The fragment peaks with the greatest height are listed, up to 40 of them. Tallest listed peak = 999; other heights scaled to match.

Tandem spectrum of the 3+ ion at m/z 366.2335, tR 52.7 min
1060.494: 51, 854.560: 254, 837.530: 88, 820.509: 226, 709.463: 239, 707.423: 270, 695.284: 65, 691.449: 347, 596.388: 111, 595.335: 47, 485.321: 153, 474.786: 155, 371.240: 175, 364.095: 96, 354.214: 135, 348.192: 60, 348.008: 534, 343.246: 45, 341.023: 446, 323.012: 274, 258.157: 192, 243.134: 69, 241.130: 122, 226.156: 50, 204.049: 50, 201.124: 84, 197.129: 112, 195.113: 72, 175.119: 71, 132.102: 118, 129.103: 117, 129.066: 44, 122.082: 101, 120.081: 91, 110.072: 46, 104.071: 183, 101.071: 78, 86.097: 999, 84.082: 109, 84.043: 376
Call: TRIPKIQQL (confidence 99%)
Monoisotopic mass: 1095.6764 Da
Precursor error: +2.0 ppm
Backbone bonds with an ion: 5 of 8
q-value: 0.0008
Protein match: Endoplasmic reticulum chaperone BiP (HSPA5, P11021)
Residues the ladder does not order: T1-R2, P4-K5, I6-Q7
Annotated peaks:
Imm-Q-NH3 84.043
Imm-K-NH3 84.082
Imm-L/I 86.097
Imm-Q 101.071
y1 132.102
PK internal 226.156
b2-NH3 241.130
y2-NH3 243.134
b2 258.157
a3 343.246
b3-NH3 354.214
b3 371.240
b8-NH3²⁺ 474.786
b5 596.388
b7-NH3 820.509
b7 837.530

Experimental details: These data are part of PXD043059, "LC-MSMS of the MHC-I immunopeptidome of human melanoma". Biological source: Homo sapiens. The sample: extract: MHC class I immunoprecipitated peptides. No enzymatic digestion preceded the measurement of these peptides. Instrument used: orbitrap.